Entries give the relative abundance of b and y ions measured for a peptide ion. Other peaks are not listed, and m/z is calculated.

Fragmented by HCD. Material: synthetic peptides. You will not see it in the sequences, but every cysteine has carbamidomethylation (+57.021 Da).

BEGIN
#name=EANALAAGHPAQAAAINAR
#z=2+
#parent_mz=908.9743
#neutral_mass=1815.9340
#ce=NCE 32
#M/Z,Int.,label
315.130,100,b(3)
386.167,120,b(4)
499.251,70,b(5)
560.305,50,y(11)++
570.288,40,b(6)
615.357,50,y(6)
659.852,90,y(14)++
686.394,40,y(7)
751.913,30,y(16)++
814.453,40,y(8)
835.406,150,b(9)
885.490,50,y(9)
982.543,1000,y(10)
1119.602,110,y(11)
1176.623,310,y(12)
1247.660,220,y(13)
1318.698,270,y(14)
1431.781,50,y(15)
END

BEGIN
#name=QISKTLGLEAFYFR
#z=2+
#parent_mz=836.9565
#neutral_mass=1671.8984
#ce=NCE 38
#M/Z,Int.,label
175.119,420,y(1)
242.150,170,b(2)
322.187,110,y(2)
329.182,70,b(3)
421.261,30,b(8)++
457.277,20,b(4)
473.245,20,y(7)++
485.251,120,y(3)
558.325,30,b(5)
632.319,120,y(4)
672.869,20,y(11)++
703.356,540,y(5)
832.399,240,y(6)
945.483,190,y(7)
1002.504,1000,y(8)
1115.588,730,y(9)
1216.636,770,y(10)
1344.731,150,y(11)
1431.763,470,y(12)
1544.847,10,y(13)
END

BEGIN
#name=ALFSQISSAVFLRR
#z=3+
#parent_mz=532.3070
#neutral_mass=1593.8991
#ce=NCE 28
#M/Z,Int.,label
175.119,10,y(1)
185.128,120,b(2)
332.197,20,b(3)
468.275,80,y(8)++
524.817,130,y(9)++
588.846,150,y(10)++
632.362,500,y(11)++
705.896,1000,y(12)++
762.438,20,y(13)++
END

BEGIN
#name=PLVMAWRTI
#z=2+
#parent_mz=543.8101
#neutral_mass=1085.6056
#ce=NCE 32
#M/Z,Int.,label
132.102,10,y(1)
211.144,740,b(2)
233.150,10,y(2)
310.213,230,b(3)
389.251,50,y(3)
427.739,20,b(7)++
441.253,40,b(4)
512.290,20,b(5)
575.330,210,y(4)
646.367,540,y(5)
777.408,730,y(6)
876.476,1000,y(7)
989.560,340,y(8)
END

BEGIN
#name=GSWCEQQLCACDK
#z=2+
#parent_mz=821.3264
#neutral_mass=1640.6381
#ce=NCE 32
#M/Z,Int.,label
145.061,20,b(2)
147.113,120,y(1)
262.140,280,y(2)
331.140,130,b(3)
422.170,570,y(3)
491.171,60,b(4)
493.208,630,y(4)
620.213,90,b(5)
653.238,1000,y(5)
656.260,50,y(10)++
748.272,80,b(6)
749.300,70,y(11)++
766.322,800,y(6)
894.381,410,y(7)
989.415,30,b(8)
1022.439,420,y(8)
1151.482,650,y(9)
1311.513,570,y(10)
1497.592,20,y(11)
END

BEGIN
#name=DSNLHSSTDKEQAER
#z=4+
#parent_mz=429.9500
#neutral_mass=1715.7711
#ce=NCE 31
#M/Z,Int.,label
175.119,500,y(1)
203.066,260,b(2)
304.162,230,y(2)
375.199,720,y(3)
380.701,440,y(6)++
429.869,640,y(11)+++
430.193,820,b(4)
438.215,180,y(7)++
488.738,410,y(8)++
503.257,1000,y(4)
532.254,350,y(9)++
534.589,180,y(14)+++
575.770,810,y(10)++
632.300,980,y(5)
644.300,590,y(11)++
700.842,200,y(12)++
760.395,210,y(6)
875.422,210,y(7)
END

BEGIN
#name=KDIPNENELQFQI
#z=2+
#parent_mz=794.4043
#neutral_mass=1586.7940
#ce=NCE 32
#M/Z,Int.,label
132.102,70,y(1)
244.129,240,b(2)
260.160,400,y(2)
357.213,1000,b(3)
406.201,20,b(7)++
407.229,210,y(3)
454.266,20,b(4)
470.722,250,b(8)++
527.264,80,b(9)++
568.309,50,b(5)
591.293,110,b(10)++
664.828,80,b(11)++
728.857,20,b(12)++
811.394,140,b(7)
940.437,530,b(8)
1053.521,430,b(9)
1181.580,490,b(10)
1231.595,50,y(10)
1328.648,140,b(11)
END

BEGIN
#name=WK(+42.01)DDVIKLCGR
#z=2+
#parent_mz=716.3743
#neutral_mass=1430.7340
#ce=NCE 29
#M/Z,Int.,label
175.119,30,y(1)
232.140,80,y(2)
357.192,280,b(2)
392.171,230,y(3)
472.219,110,b(3)
480.768,40,y(8)++
505.255,260,y(4)
538.282,70,y(9)++
587.246,110,b(4)
623.335,430,y(10)++
629.318,10,b(10)++
633.350,360,y(5)
686.314,90,b(5)
746.434,360,y(6)
799.398,50,b(6)
845.503,200,y(7)
960.530,220,y(8)
1040.578,60,b(8)
1075.556,1000,y(9)
1200.608,20,b(9)
1245.662,130,y(10)
1257.630,20,b(10)
END

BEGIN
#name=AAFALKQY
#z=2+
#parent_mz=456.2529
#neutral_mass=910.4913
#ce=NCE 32
#M/Z,Int.,label
143.081,880,b(2)
182.081,570,y(1)
276.163,10,y(4)++
290.150,910,b(3)
310.140,740,y(2)
311.682,10,y(5)++
361.187,290,b(4)
385.216,120,y(6)++
438.235,1000,y(3)
474.271,70,b(5)
551.319,640,y(4)
602.366,10,b(6)
622.356,640,y(5)
730.425,120,b(7)
769.424,200,y(6)
840.461,30,y(7)
END

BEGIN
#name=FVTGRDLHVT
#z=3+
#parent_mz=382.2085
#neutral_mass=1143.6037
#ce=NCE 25
#M/Z,Int.,label
110.071,60,immonium H
120.066,40,y(1)
247.144,90,b(2)
356.193,20,y(3)
399.217,100,y(7)++
449.741,1000,y(8)++
463.746,90,b(8)++
469.277,30,y(4)
499.275,390,y(9)++
789.425,50,b(7)
797.426,20,y(7)
END